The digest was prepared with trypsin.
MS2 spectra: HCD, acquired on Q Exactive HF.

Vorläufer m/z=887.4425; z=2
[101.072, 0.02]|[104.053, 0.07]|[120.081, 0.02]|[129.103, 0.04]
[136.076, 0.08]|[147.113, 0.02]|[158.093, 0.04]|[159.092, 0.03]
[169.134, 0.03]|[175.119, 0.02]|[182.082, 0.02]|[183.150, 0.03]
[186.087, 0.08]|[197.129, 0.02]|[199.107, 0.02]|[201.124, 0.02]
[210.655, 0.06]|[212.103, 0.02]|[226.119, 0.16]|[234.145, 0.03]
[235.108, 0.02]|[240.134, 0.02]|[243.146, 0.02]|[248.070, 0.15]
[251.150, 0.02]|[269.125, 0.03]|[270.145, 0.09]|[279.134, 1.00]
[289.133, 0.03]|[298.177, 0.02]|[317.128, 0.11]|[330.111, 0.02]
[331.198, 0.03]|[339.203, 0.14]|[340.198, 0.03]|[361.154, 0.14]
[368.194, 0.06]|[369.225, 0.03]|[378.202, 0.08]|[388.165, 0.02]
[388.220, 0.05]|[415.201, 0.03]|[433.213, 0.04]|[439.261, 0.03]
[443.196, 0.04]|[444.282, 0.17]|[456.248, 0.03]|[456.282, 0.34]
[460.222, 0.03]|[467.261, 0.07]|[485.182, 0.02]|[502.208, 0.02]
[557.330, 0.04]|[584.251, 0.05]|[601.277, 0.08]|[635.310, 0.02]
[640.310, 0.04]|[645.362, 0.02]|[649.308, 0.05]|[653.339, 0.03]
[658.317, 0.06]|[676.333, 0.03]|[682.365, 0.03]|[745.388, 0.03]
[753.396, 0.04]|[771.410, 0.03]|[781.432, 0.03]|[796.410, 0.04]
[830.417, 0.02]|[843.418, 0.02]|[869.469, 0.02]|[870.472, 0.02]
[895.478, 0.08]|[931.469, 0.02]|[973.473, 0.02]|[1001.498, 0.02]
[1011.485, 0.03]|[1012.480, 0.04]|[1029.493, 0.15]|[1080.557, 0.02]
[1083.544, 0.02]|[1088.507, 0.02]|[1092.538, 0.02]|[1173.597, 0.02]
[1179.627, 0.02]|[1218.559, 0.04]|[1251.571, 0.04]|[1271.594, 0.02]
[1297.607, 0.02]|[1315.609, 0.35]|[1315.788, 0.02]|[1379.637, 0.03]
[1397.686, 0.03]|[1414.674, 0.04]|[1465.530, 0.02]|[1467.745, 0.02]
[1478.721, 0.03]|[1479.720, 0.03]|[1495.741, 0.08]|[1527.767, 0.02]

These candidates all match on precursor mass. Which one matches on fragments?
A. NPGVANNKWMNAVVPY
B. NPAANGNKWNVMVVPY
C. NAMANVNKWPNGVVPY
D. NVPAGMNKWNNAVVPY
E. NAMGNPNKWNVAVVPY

Choose C, NAMANVNKWPNGVVPY. b and y ions matched: 11 for A, 8 for B, 17 for C, 7 for D and 9 for E.

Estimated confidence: almost certain, 99%
Fragment assignments:
- 279.134: y2
- 1029.493: b9
- 317.128: b3
- 378.202: y3
- 1495.741: b14
- 601.277: b6
- 136.076: imm. Y
- 186.087: b2
- 104.053: imm. M
- 467.261: int(PNGVV)
- 368.194: int(PNGV)
- 584.251: b6-NH3
- 649.308: b12++
- 158.093: a2
- 640.310: b12-H2O++
- 169.134: int(VP-CO)
- 269.125: int(PNG)
- 289.133: a3
- 745.388: y7
- 159.092: imm. W
- 1011.485: b9-H2O
- 1479.720: b14-NH3 isotope
- 1478.721: b14-NH3
- 197.129: int(VP)
- 843.418: b8
- 1001.498: a9
- 388.165: b4
- 485.182: b5-NH3
- 1297.607: b12
- 502.208: b5
- 830.417: y15++
- 182.082: y1
- 1467.745: a14
- 243.146: int(NK)
- 212.103: int(PN)
- 931.469: y8
- 1173.597: y10